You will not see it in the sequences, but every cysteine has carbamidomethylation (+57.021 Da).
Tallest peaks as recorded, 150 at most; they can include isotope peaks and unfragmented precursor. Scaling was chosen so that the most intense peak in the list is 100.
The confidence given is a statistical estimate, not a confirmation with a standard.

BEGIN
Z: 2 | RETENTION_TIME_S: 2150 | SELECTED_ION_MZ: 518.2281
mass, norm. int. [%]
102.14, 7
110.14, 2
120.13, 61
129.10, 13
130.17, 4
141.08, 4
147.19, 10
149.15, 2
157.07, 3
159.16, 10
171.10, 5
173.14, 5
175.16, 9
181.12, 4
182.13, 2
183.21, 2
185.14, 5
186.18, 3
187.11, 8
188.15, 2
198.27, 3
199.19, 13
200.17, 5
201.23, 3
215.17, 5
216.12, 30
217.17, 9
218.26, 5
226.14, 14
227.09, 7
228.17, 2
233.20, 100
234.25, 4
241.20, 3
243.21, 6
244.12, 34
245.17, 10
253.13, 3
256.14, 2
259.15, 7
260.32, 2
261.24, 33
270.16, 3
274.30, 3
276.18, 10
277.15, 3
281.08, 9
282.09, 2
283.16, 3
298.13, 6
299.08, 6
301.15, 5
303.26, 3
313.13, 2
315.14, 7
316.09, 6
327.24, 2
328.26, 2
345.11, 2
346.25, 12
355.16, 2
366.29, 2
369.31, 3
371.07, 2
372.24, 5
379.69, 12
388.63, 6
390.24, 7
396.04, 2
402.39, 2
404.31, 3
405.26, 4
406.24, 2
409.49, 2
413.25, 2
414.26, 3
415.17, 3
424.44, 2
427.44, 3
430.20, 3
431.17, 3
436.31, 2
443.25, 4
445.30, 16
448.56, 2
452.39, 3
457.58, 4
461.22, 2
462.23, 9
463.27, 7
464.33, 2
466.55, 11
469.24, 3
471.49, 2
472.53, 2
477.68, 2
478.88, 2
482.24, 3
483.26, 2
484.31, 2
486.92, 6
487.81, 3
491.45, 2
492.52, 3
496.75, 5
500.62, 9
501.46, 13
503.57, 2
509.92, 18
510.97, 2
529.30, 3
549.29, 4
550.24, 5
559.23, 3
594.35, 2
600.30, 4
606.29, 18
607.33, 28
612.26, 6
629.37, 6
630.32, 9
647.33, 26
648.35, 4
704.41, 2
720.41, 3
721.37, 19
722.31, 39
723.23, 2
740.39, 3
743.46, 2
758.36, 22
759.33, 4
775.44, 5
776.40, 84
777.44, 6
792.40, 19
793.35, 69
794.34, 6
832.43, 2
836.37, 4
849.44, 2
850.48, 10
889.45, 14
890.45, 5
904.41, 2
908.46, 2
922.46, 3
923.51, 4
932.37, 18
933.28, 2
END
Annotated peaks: y_1 +R (175.16), y_2 +T (276.18), y_3 +W (462.23), y_4 +S (549.29), y_5 +G (606.29), y_6 +D (721.37), y_7 +A (792.40), b_2 +NE (244.12), b_3 +A (315.14), b_4 +D (430.20), y_3-NH3 (445.30), b_2-H2O (226.14), b_3-NH3 (298.13), b_5-H2O (469.24), a_2 (216.12), imm. W (159.16)
Rank 1: NEADGSWTR
ID confidence: very strong, 99%
Elemental formula: C42H62N14O17
Monoisotopic mass: 1034.4417 Da
Matched intensity: 17%
Cleavages seen: 7 of 8
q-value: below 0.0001
Species: Salmonella phage
Stretches of unproven order: N1-E2

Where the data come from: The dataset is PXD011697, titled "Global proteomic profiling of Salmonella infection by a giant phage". Organism of origin: Salmonella phage SPN3US. Recorded for this sample: material: cells; medium: M9CA medium with glucose. Proteolytic enzyme: trypsin. Tandem mass spectra were obtained on Orbitrap Fusion Lumos. The fragment scans are low resolution (about ±0.5 m/z).